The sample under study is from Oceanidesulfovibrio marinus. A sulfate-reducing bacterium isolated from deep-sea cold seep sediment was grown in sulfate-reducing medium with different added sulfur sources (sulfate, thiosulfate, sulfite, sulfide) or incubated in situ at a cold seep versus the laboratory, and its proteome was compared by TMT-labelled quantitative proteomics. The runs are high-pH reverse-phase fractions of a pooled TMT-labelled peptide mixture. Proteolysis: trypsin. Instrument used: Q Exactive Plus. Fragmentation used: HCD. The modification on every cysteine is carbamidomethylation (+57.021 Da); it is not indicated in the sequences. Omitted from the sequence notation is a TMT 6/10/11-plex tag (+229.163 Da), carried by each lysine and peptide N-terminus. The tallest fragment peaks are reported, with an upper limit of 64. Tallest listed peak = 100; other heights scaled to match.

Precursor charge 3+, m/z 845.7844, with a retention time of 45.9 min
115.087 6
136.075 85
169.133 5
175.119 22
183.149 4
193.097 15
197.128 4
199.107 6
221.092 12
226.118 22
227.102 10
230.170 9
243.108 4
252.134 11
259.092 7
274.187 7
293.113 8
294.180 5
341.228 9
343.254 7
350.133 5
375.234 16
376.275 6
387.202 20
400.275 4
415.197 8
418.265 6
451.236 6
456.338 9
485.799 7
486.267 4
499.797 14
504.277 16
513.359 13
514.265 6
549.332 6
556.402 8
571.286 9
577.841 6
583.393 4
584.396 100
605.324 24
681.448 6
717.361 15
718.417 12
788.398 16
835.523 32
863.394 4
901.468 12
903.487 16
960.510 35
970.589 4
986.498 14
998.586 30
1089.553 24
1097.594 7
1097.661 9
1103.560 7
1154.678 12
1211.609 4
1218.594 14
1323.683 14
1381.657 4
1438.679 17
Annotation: 136.075 [imm. Y] | 175.119 [y1] | 193.097 [internal-GY-CO] | 221.092 [internal-GY] | 226.118 [internal-GAP] | 230.170 [cleaved tag] | 243.108 [internal-GGQ] | 252.134 [internal-PPG] | 259.092 [internal-EE] | 274.187 [y2] | 293.113 [internal-YE] | 343.254 [b1] | 350.133 [internal-GYE] | 375.234 [y3] | 415.197 [internal-PPGY] | 456.338 [b2] | 486.267 [y4-H2O] | 504.277 [y4] | 513.359 [b3] | 514.265 [internal-PPGYV] | 556.402 [a4] | 571.286 [internal-PPGYVG] | 584.396 [b4] | 605.324 [y5] | 681.448 [b5] | 835.523 [b7] | 903.487 [y8] | 960.510 [y9] | 970.589 [a8] | 998.586 [b8] | 1089.553 [y10] | 1097.661 [b9] | 1154.678 [b10] | 1218.594 [y11] | 1381.657 [y12] | 1438.679 [y13]
Best candidate: LIGAPPGYVGYEEGGQLTETVR
Confidence: 0.99
Modifications: only the fixed ones; Share of listed intensity explained: 73%; Backbone bonds with an ion: 18 of 21; Source protein: Chaperone protein ClpB (clpB, A0ABX6NDD3); Protein's organism: Oceanidesulfovibrio marinus; Neutral mass: 2534.331 Da; Order taken from the database: P6-G7, G15-L17